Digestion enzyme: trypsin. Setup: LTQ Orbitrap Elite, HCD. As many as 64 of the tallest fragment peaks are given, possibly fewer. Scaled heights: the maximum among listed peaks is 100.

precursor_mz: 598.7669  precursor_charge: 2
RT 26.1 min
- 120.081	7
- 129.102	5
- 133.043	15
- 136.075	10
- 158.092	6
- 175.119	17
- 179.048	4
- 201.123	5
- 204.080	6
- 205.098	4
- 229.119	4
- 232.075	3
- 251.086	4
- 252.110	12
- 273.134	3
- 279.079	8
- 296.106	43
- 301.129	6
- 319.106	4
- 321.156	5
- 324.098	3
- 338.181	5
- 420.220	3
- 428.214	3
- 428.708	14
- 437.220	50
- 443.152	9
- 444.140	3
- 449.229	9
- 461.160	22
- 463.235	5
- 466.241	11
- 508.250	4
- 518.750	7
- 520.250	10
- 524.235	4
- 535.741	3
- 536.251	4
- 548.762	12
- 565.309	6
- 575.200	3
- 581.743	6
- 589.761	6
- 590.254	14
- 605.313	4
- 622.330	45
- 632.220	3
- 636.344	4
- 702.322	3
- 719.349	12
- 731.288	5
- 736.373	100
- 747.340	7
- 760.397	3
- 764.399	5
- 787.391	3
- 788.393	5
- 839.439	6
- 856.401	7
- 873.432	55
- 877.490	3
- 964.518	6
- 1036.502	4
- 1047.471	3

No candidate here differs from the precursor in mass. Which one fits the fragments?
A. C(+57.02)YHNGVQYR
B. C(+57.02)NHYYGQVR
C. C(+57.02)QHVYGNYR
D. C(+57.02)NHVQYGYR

Answer: A

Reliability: 99%
Peaks accounted for: y1 (175.119); y2 (338.181); y3 (466.241); y4 (565.309); y5 (622.330); y6 (736.373); y7 (873.432); y7^2 (437.220); y8 (1036.502); y8^2 (518.750); b2 (324.098); b3 (461.160); b4 (575.200); b5 (632.220); b6 (731.288); y1-NH3 (158.092); y2-NH3 (321.156); y6-NH3 (719.349); y7-NH3 (856.401); y7-NH3^2 (428.708); b3-H2O (443.152); a1 (133.043); a2 (296.106); precursor-H2O^2 (589.761); precursor-NH3^2 (590.254); int(HN) (252.110); int(YH-CO) (273.134); int(YH) (301.129); Y immonium (136.075)